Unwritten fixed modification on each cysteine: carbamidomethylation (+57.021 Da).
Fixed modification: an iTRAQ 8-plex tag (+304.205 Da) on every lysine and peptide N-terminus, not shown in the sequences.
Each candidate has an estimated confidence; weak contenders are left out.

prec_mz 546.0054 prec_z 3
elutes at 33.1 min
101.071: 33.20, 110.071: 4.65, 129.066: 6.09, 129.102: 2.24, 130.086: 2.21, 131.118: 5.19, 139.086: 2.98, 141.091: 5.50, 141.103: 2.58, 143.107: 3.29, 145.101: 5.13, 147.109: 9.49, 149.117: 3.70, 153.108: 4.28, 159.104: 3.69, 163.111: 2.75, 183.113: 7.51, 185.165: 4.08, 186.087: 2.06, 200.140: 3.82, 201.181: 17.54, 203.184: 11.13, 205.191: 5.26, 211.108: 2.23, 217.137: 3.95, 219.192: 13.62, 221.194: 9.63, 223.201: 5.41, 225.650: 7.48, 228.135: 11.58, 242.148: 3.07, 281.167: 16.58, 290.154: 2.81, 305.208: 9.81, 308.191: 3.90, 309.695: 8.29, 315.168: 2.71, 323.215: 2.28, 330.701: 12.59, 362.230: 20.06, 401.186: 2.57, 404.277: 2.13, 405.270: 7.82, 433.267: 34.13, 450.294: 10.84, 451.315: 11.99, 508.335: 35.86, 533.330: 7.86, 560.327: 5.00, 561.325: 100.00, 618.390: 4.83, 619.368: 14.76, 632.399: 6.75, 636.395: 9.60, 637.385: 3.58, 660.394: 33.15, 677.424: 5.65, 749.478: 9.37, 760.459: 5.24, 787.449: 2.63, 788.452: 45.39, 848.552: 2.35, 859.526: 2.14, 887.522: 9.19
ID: GAQVQVLQGK, probability 0.99
Mods: only the fixed ones
Calculated monoisotopic mass: 1634.9929 Da
Error: +0.9 ppm
Intensity explained: 64%
Backbone bonds with an ion: 9 of 9
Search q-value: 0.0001
Order not fixed by the main ion series: none
Interpreted peaks: 101.071 immonium Q, 186.087 QG internal, 200.140 QV-CO internal, 228.135 QV internal, 242.148 LQ internal, 305.208 intact tag, 362.230 b1, 405.270 a2, 433.267 b2, 451.315 y1, 508.335 y2, 533.330 a3, 561.325 b3, 619.368 y3-NH3, 632.399 a4, 636.395 y3, 660.394 b4, 749.478 y4, 760.459 a5, 788.452 b5, 848.552 y5, 859.526 a6, 887.522 b6

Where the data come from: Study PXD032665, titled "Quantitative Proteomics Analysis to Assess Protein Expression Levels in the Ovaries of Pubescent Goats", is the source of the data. The sample material stems from Capra hircus. Sample details: strain: Anhui white goat; material: ovary; itraq mix: prepubertal and pubertal ovaries. Digestion enzyme: trypsin. Instrument of acquisition: Q Exactive HF.